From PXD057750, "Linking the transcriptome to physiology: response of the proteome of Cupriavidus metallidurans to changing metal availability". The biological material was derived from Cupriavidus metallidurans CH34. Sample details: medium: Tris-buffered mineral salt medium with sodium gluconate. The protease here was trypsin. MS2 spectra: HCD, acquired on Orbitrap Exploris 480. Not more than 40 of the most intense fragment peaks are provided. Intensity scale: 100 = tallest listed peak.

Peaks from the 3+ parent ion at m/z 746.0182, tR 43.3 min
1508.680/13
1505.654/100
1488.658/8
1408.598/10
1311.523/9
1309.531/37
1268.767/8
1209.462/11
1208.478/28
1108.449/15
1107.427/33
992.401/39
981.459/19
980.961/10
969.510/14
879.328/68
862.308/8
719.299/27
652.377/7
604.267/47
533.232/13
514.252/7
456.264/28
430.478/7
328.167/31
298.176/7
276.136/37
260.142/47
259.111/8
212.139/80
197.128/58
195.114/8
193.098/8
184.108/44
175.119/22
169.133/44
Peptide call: MKPVM(ox)KPVTTDIC(cam)DANEDR - 70%; M(ox)KPVMKPVTTDIC(cam)DANEDR - 30%
Too few site-determining ions to place the modification firmly.
Source protein: 4-hydroxy-4-methyl-2-oxoglutarate aldolase (rraA, Q1LNL1)
Residues: 1-19
Measured neutral mass: 2235.033 Da
Identified fragments, assuming the first:
169.13,int PV-CO
175.12,y1
197.13,int PV
260.14,b2
276.14,int M(ox)K
298.18,int PVT
456.26,b4
514.25,int PVTTD
533.23,y4
604.27,y5
719.30,y6
862.31,y7-NH3
879.33,y7
992.40,y8
1107.43,y9
1208.48,y10
1309.53,y11
1408.60,y12
1505.65,y13